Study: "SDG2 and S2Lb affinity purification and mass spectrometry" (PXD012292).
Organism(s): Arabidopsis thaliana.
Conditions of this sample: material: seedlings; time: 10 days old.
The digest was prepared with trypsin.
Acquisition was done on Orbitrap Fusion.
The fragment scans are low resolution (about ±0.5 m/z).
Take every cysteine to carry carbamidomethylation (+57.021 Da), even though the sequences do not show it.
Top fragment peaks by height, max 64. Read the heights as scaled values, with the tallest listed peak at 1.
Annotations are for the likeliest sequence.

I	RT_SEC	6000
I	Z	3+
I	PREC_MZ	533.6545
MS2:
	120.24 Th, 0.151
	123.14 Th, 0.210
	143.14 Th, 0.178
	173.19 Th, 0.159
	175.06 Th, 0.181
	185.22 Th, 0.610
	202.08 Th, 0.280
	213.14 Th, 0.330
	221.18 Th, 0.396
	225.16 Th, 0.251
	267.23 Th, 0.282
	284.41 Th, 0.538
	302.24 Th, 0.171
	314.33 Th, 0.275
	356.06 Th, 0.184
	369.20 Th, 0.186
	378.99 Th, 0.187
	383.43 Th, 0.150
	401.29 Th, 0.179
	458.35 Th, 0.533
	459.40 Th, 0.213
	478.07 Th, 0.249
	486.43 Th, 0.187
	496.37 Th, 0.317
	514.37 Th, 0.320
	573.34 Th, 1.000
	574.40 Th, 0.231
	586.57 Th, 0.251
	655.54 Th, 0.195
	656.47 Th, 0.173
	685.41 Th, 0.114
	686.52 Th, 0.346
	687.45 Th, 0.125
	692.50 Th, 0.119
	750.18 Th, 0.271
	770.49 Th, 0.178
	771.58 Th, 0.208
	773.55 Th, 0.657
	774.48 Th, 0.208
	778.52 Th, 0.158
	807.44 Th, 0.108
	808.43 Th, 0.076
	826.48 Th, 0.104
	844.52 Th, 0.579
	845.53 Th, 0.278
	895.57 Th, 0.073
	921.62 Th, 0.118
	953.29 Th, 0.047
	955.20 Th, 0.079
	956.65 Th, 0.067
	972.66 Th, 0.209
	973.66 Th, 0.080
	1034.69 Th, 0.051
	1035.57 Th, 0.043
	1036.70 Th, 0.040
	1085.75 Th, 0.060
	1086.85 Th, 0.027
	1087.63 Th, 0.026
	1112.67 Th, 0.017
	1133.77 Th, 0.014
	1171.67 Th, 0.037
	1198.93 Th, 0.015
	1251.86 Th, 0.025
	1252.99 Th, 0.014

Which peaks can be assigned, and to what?
175.06: y1 +R, 458.35: y4 +GLL, 573.34: y5 +D, 686.52: y6 +L, 773.55: y7 +S, 844.52: y8 +A, 972.66: y9 +Q, 1085.75: y10 +L, 213.14: b2 +IV, 314.33: b3 +T, 514.37: b5 +SL, 826.48: b8 +LQA, 496.37: b5-H2O, 369.20: b7-H2O^2, 895.57: b9-H2O, 185.22: a2, 383.43: y3-H2O or b4-H2O, 401.29: y3 or b4, 459.40: y4 13C, 574.40: y5 13C, 687.45: y6 13C, 774.48: y7 13C, 845.53: y8 13C, 973.66: y9 13C, 1086.85: y10 13C

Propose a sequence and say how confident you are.
IVTSLLQASLDGLLR 99%

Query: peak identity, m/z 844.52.
At m/z 844.52: y8, corresponding to the last 8 residues (ASLDGLLR), charge 1+.

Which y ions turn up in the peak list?
y1, y4, y5, y6, y7, y8, y9 and y10.

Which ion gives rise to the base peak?
At m/z 573.34: y5, corresponding to the last 5 residues (DGLLR), charge 1+.

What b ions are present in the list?
b2, b3, b5 and b8.